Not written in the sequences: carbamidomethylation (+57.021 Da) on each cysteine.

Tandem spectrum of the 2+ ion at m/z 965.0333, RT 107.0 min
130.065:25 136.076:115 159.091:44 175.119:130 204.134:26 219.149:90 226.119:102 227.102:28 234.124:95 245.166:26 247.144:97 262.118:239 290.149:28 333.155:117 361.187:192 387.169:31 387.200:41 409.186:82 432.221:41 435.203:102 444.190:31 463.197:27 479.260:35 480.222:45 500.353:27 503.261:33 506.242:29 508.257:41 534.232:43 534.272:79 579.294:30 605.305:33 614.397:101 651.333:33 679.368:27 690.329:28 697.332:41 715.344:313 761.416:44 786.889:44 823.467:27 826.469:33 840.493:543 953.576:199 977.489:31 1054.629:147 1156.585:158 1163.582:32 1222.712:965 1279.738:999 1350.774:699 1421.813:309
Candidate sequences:
  VFNFAAGPATLPENVLLR	confident
Precursor mass error: +0.0 ppm
Share of listed intensity explained: 78%
Bonds covered: 12 of 17
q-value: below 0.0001
From protein: phosphoserine transaminase (KK1_012853, A0A151THM8)
Location: 29-46
Species: Cajanus cajan
Precursor neutral mass: 1928.052 Da
Stretches of unproven order: V1-F2, P8-A9, P12-E13, V15-L17
Peak labels:
* 175.119 = y1
* 500.353 = y4
* 614.397 = y5
* 840.493 = y7
* 953.576 = y8
* 1054.629 = y9
* 1222.712 = y11
* 1279.738 = y12
* 1350.774 = y13
* 1421.813 = y14
* 247.144 = b2
* 361.187 = b3
* 508.257 = b4
* 579.294 = b5
* 823.467 = y7-17
* 690.329 = b7-17
* 219.149 = a2
* 226.119 = int AGP
* 227.102 = int PE
* 234.124 = int FN-28
* 262.118 = int FN
* 290.149 = int FAA
* 333.155 = int NFA
* 409.186 = int FNF
* 480.222 = int FNFA

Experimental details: Taxonomy: Cajanus cajan. Conditions of this sample: material: leaf. Enzyme: trypsin. Instrument of acquisition: Q Exactive HF.